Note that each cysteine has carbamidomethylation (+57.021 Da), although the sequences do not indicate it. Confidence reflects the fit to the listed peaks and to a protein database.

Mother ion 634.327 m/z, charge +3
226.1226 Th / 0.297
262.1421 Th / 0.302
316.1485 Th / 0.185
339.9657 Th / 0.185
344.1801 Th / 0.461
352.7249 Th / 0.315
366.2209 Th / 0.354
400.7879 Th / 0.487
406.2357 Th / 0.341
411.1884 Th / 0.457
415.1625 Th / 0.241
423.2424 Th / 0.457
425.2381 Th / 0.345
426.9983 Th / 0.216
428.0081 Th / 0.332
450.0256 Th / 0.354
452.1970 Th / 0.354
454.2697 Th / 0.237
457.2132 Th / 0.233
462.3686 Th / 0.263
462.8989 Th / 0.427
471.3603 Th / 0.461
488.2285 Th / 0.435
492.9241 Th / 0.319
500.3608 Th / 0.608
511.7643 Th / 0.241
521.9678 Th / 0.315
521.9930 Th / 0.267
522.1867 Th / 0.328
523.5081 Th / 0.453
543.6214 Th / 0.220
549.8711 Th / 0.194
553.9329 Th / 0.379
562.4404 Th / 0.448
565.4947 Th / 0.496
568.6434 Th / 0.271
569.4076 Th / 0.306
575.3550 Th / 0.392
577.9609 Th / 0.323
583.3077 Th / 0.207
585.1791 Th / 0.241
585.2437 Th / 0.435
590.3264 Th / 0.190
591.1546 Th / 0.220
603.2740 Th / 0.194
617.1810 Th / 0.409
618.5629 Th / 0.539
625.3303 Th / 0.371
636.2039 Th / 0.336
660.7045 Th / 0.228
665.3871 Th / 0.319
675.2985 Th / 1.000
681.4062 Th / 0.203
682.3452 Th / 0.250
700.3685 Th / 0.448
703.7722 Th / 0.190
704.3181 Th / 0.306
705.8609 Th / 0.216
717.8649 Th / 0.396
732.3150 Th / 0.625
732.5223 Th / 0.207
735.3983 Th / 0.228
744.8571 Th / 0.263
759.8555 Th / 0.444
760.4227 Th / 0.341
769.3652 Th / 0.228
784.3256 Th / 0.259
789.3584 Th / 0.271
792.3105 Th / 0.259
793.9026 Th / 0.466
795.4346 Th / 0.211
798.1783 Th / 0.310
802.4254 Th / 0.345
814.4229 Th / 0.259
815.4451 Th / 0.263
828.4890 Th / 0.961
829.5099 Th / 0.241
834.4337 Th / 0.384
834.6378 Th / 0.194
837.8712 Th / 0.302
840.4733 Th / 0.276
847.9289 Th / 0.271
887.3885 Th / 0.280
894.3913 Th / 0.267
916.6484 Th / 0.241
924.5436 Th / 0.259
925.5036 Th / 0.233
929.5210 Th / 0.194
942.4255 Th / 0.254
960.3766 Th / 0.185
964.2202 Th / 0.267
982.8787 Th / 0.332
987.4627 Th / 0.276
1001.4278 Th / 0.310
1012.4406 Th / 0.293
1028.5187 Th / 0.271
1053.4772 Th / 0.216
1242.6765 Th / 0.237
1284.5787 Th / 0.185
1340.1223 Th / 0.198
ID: LGPM(ox)STELNNPLKDIDK
ID confidence: fairly high, 90%
Chemical formula: C81H137N21O29S
Intensity explained: 12%
Bonds covered: 6 of 16
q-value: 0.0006
Measured neutral mass: 1899.959 Da
Explained peaks: y(7) (828.49); b(7) (732.32); y(12) 2+ (700.37); y(6) 2+ (366.22); y(7)-NH3 2+ (406.24); y(2) (262.14); b(9)-NH3 (942.43); y(8)-NH3 (925.50); b(6) (603.27)

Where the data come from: The digestion used trypsin. Instrument used: timsTOF Pro.